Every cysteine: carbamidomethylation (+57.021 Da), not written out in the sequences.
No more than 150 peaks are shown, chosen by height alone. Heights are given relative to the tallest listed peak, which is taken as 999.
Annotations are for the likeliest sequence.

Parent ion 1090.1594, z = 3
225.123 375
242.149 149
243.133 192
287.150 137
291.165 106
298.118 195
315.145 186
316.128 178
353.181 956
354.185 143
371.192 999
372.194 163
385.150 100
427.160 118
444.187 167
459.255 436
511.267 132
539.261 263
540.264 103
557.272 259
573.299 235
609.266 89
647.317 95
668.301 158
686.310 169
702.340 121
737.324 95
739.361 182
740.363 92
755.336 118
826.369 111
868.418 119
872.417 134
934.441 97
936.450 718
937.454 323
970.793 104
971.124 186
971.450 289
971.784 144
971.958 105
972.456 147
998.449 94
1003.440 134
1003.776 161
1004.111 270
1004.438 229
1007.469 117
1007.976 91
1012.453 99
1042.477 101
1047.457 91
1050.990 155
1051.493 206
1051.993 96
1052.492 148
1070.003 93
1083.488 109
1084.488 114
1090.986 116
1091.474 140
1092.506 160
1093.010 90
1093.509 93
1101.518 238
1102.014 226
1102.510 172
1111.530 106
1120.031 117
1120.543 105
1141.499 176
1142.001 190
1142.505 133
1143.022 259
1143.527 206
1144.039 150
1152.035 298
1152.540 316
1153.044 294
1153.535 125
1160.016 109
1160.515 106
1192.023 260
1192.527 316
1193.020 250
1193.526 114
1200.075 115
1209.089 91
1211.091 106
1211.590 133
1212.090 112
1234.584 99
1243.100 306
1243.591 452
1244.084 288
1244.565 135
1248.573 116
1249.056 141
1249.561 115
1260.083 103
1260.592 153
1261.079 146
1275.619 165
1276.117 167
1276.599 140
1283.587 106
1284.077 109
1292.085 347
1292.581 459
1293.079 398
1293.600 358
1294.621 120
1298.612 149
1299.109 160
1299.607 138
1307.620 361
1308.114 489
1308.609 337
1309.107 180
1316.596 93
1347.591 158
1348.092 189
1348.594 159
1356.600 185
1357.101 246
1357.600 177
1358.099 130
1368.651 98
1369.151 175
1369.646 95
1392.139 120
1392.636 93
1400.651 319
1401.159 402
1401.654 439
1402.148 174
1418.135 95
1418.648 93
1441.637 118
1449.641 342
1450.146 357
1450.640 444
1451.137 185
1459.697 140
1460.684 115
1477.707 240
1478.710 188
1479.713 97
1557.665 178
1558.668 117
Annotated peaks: 291.165 y3 | 459.255 y5 | 573.299 y6 | 287.150 y6++ | 702.340 y7 | 936.450 y9 | 1083.488 y10 | 647.317 y12++ | 1557.665 y14 | 1047.457 y20++ | 1141.499 y22++ | 1192.023 y23++ | 1248.573 y24++ | 1292.085 y25++ | 1356.600 y26++ | 1449.641 y27++ | 243.133 b2 | 371.192 b3 | 557.272 b4 | 686.310 b5 | 1275.619 y12-H2O | 1276.599 y12-NH3 | 1459.697 y14-H3PO4 | 1092.506 y22-H3PO4++ | 1143.022 y23-H3PO4++ | 1160.016 y23-CH4SO++ | 1243.100 y25-H3PO4++ | 1260.083 y25-CH4SO++ | 1307.620 y26-H3PO4++ | 1347.591 y26-H2O++ | 1400.651 y27-H3PO4++ | 225.123 b2-H2O | 353.181 b3-H2O | 539.261 b4-H2O | 668.301 b5-H2O | 755.336 b6-H2O | 868.418 b7-H2O | 1084.488 precursor-NH3+++ | 242.149 IQ internal | 298.118 WE-H2O internal | 315.145 QW internal | 316.128 WE internal | 444.187 QWE internal | 354.185 b3-H2O isotope | 372.194 b3 isotope | 540.264 b4-H2O isotope | 937.454 y9 isotope | 1093.010 y22-H3PO4++ isotope | 1093.509 y22-H3PO4++ 2nd isotope | 1142.001 y22++ isotope | 1142.505 y22++ 2nd isotope | 1143.527 y23-H3PO4++ isotope | 1144.039 y23-H3PO4++ 2nd isotope | 1160.515 y23-CH4SO++ isotope | 1192.527 y23++ isotope | 1193.020 y23++ 2nd isotope | 1193.526 y23++ 3rd isotope | 1243.591 y25-H3PO4++ isotope | 1244.084 y25-H3PO4++ 2nd isotope | 1244.565 y25-H3PO4++ 3rd isotope | 1249.056 y24++ isotope | 1249.561 y24++ 2nd isotope | 1260.592 y25-CH4SO++ isotope | 1261.079 y25-CH4SO++ 2nd isotope | 1292.581 y25++ isotope | 1293.079 y25++ 2nd isotope | 1293.600 y25++ 3rd isotope | 1308.114 y26-H3PO4++ isotope | 1308.609 y26-H3PO4++ 2nd isotope | 1309.107 y26-H3PO4++ 3rd isotope | 1348.092 y26-H2O++ isotope | 1348.594 y26-H2O++ 2nd isotope | 1357.101 y26++ isotope | 1357.600 y26++ 2nd isotope | 1358.099 y26++ 3rd isotope | 1401.159 y27-H3PO4++ isotope | 1401.654 y27-H3PO4++ 2nd isotope | 1402.148 y27-H3PO4++ 3rd isotope | 1450.146 y27++ isotope | 1450.640 y27++ 2nd isotope | 1451.137 y27++ 3rd isotope | 1460.684 y14-H3PO4 isotope | 1558.668 y14 isotope
Best hit: EIQWESLTTSAAEGAHPS(ph)PLM(ox)PHENPASGK 65%; or EIQWESLTTS(ph)AAEGAHPSPLM(ox)PHENPASGK 15%; or EIQWESLTT(ph)SAAEGAHPSPLM(ox)PHENPASGK 15%
The peaks do not settle the modification site.
Species: Homo sapiens

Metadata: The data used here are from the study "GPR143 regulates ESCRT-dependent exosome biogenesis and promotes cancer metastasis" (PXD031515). Taxon: Homo sapiens. Spectra were acquired on Q Exactive.